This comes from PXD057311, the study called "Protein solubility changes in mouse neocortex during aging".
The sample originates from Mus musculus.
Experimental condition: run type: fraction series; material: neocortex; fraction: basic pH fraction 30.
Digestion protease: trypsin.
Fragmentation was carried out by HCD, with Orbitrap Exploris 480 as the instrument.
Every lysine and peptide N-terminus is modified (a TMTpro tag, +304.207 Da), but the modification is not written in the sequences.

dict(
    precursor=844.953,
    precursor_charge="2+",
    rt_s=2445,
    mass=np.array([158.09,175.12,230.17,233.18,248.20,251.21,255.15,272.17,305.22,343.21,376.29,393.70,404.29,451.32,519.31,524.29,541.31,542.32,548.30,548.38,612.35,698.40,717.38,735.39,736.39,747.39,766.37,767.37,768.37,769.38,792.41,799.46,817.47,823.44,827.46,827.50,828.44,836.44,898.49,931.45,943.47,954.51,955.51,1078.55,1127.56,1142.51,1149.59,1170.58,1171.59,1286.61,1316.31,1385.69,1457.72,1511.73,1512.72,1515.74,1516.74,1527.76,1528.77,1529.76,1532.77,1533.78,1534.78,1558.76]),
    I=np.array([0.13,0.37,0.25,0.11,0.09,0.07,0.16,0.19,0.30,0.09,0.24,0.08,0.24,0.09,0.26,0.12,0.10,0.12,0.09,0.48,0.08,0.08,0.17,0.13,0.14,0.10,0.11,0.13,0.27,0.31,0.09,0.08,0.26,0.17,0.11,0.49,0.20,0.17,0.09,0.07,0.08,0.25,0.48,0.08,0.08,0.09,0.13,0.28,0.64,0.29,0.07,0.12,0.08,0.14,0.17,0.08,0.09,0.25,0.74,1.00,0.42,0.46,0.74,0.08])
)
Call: VDSEGPSTAPTAPR
Conf.: 99%
Modifications: only the fixed ones; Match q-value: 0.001; Organism: Mus musculus
Peak annotations:
m/z 158.09: y(1)-NH3+
m/z 175.12: y(1)+
m/z 255.15: y(2)-NH3+
m/z 272.17: y(2)+
m/z 305.22: whole tag
m/z 343.21: y(3)+
m/z 376.29: a(1)+
m/z 404.29: b(1)+
m/z 519.31: b(2)+
m/z 524.29: y(5)-NH3+
m/z 541.31: y(5)+
m/z 612.35: y(6)+
m/z 717.38: b(4)-H2O+
m/z 735.39: b(4)+
m/z 792.41: b(5)+
m/z 836.44: precursor-NH3++
m/z 954.51: y(10)+
m/z 1170.58: y(12)+